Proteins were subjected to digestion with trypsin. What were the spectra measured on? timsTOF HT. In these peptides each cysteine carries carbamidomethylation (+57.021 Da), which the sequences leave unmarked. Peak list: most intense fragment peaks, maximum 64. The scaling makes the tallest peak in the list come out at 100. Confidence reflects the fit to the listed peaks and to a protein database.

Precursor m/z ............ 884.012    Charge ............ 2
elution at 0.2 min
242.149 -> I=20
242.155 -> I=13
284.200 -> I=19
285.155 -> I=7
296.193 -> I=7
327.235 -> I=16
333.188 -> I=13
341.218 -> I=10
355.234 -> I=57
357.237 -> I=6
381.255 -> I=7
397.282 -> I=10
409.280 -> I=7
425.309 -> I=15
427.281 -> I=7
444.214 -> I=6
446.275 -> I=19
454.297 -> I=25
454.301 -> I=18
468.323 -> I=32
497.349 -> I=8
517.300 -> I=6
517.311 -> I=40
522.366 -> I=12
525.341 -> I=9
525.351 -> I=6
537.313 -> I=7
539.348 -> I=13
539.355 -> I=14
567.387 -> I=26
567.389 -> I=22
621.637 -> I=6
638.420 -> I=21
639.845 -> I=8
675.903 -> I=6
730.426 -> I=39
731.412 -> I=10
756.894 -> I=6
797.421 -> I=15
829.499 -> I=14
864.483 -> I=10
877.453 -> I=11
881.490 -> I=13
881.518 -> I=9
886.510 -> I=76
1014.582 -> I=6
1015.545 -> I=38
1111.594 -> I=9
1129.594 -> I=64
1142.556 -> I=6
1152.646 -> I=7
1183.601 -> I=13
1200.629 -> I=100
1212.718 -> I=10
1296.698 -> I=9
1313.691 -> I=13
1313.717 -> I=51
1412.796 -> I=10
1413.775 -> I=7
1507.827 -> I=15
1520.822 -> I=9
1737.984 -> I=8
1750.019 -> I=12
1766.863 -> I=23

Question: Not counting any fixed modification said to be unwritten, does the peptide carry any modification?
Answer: No reportable modification.

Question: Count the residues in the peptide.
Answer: It has 18 residues.

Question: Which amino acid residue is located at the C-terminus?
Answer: Arginine, written R.

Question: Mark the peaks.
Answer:
m/z 333.188: y3 +TGR
m/z 446.275: y4 +I
m/z 517.311: y5 +A
m/z 730.426: y7 +NV
m/z 829.499: y8 +V
m/z 886.510: y9 +G
m/z 1015.545: y10 +E
m/z 1129.594: y11 +N
m/z 1200.629: y12 +A
m/z 1313.717: y13 +L
m/z 1412.796: y14 +V
m/z 242.149: b3 +AVA
m/z 355.234: b4 +L
m/z 454.301: b5 +V
m/z 567.387: b6 +L
m/z 638.420: b7 +A
m/z 881.518: b9 +NE
m/z 1111.594: y11-H2O
m/z 1183.601: y12-NH3
m/z 1296.698: y13-NH3
m/z 864.483: b9-NH3
m/z 285.155: int NVA
m/z 397.282: int ALVL

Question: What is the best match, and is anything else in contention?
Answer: AVALVLANEGVNVAITGR
ID confidence: firm

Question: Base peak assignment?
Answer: Ion: y12. m/z: 1200.629. Corresponds to the last 12 residues (ANEGVNVAITGR), charge 1+.

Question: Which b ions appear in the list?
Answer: b3, b4, b5, b6, b7 and b9.

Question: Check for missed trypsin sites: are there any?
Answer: Zero missed sites.